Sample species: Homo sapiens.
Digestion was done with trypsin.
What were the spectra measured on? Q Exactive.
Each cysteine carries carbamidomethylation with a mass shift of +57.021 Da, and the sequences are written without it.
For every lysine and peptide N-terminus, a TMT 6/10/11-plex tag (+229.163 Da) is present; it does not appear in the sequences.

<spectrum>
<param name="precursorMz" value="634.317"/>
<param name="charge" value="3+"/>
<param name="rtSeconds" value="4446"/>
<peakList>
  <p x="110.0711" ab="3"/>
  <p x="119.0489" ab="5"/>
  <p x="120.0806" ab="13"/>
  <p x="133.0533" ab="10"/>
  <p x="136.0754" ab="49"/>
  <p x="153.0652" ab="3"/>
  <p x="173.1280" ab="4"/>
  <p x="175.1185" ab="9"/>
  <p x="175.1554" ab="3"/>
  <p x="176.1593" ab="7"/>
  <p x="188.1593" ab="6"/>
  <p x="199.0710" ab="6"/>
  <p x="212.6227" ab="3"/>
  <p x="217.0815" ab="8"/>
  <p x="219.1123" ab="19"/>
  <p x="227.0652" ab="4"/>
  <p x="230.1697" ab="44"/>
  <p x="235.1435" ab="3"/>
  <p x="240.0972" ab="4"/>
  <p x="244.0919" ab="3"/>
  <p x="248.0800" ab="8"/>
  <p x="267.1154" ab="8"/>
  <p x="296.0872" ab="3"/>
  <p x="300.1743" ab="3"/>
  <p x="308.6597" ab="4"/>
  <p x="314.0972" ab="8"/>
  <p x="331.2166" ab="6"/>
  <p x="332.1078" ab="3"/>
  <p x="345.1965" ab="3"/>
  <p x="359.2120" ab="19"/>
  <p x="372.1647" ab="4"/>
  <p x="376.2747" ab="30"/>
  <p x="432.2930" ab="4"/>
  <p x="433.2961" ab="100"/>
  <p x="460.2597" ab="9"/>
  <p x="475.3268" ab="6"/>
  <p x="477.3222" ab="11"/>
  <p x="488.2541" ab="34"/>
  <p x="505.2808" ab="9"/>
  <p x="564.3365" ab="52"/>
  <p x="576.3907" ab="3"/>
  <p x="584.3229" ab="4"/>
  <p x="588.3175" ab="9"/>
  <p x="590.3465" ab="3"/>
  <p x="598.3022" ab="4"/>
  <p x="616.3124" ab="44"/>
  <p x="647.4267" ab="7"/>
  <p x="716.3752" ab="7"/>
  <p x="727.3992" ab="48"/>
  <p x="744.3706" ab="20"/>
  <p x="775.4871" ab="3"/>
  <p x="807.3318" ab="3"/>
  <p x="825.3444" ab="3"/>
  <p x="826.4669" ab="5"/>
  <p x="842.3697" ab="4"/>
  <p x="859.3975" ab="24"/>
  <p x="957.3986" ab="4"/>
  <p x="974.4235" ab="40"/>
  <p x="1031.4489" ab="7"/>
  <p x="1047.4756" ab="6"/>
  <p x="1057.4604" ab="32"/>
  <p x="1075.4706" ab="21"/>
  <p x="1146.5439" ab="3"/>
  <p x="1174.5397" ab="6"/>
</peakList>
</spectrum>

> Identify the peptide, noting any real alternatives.
#1 EEQQDDTVYMGK - high

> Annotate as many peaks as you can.
376.2747 (y(1)), 433.2961 (y(2)), 564.3365 (y(3)), 727.3992 (y(4)), 826.4669 (y(5)), 359.2120 (b(1)), 488.2541 (b(2)), 616.3124 (b(3)), 744.3706 (b(4)), 859.3975 (b(5)), 974.4235 (b(6)), 1075.4706 (b(7)), 1174.5397 (b(8)), 598.3022 (b(3)-H2O), 842.3697 (b(5)-NH3), 957.3986 (b(6)-NH3), 1057.4604 (b(7)-H2O), 331.2166 (a(1)), 460.2597 (a(2)), 588.3175 (a(3)), 716.3752 (a(4)), 1047.4756 (a(7)), 1146.5439 (a(8)), 199.0710 (int DT-H2O), 217.0815 (int DT), 244.0919 (int QD), 314.0972 (int DDT-H2O), 332.1078 (int DDT), 136.0754 (immonium Y), 230.1697 (tag ion)

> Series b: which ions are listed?
b1, b2, b3, b4, b5, b6, b7 and b8.

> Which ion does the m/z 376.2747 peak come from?
m/z 376.2747 = y(1); the last residue (K), charge 1+.

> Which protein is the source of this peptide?
Dynactin subunit 1 (DCTN1, Q14203), residues 1236 to 1247.

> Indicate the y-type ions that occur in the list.
y1, y2, y3, y4 and y5.